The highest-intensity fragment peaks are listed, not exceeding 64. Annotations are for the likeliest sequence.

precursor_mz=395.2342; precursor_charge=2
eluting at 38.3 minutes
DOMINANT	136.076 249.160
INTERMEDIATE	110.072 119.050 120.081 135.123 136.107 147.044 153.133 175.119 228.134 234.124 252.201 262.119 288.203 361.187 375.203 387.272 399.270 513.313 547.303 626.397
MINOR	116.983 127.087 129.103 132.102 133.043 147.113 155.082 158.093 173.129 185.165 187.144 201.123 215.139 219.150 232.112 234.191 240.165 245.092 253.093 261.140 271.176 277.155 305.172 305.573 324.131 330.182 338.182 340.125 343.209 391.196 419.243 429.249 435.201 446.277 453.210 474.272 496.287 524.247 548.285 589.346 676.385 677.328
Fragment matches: 110.072: immonium H | 135.123: y1-H2O | 136.107: y1-NH3 | 153.133: y1 | 173.129: a2 | 201.123: b2 | 338.182: b3 | 524.247: b5 | 589.346: y5
Rank 1: TVHEGLK[+6.0201]
Estimated confidence: 30%

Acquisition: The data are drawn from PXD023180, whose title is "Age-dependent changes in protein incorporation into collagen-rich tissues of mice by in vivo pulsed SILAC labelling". The biological material was derived from Mus musculus. Sample details: treatment: pulsed SILAC heavy lysine diet. Protease for the digest: trypsin. Fragmentation technique: HCD.